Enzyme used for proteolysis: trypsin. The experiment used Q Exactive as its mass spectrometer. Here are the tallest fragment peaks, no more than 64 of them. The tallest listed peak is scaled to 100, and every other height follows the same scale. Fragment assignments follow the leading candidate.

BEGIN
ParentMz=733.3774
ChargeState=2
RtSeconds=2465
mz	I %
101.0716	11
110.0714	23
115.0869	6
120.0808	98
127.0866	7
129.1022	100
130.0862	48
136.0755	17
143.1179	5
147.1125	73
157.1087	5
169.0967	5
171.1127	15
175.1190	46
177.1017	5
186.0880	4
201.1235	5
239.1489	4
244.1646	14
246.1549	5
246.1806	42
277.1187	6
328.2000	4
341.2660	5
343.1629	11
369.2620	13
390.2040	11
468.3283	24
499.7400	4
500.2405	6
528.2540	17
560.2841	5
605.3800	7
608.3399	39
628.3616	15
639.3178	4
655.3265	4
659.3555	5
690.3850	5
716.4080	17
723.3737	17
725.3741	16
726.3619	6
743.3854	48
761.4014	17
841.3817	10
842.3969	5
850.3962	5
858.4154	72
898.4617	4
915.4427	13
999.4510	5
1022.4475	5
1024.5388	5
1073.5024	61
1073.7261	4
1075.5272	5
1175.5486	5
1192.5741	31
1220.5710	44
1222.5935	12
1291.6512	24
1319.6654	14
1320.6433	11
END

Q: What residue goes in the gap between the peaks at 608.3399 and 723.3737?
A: Observed 115.0338, residue mass 115.0269, matched to asparagine (N) with deamidation.

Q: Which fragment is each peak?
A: 129.1022 (y1-H2O) | 120.0808 (F immonium) | 147.1125 (y1) | 858.4154 (b7) | 1073.5024 (b10) | 743.3854 (b6) | 130.0862 (y1-NH3) | 1220.5710 (b11) | 246.1806 (y2) | 608.3399 (y6) | 1192.5741 (y11-H2O) | 468.3283 (b4) | 1291.6512 (y12-H2O) | 528.2540 (b10-H2O++) | 723.3737 (y7) | 725.3741 (b6-H2O) | 628.3616 (b5) | 915.4427 (b8) | 369.2620 (b3) | 841.3817 (b7-NH3) | 726.3619 (b6-NH3) | 999.4510 (b9-NH3) | 341.2660 (a3) | 655.3265 (y12++) | 239.1489 (b2-NH3) | 499.7400 (b9-H2O++)

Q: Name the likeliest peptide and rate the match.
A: RVIVC[Carbamidomethyl]DN[Deamidated]GTGFVK
Chance of being right: 0.99

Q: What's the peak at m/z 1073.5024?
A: The ion b10 accounts for m/z 1073.5024: the first 10 residues (RVIVCDNGTG), charge 1+.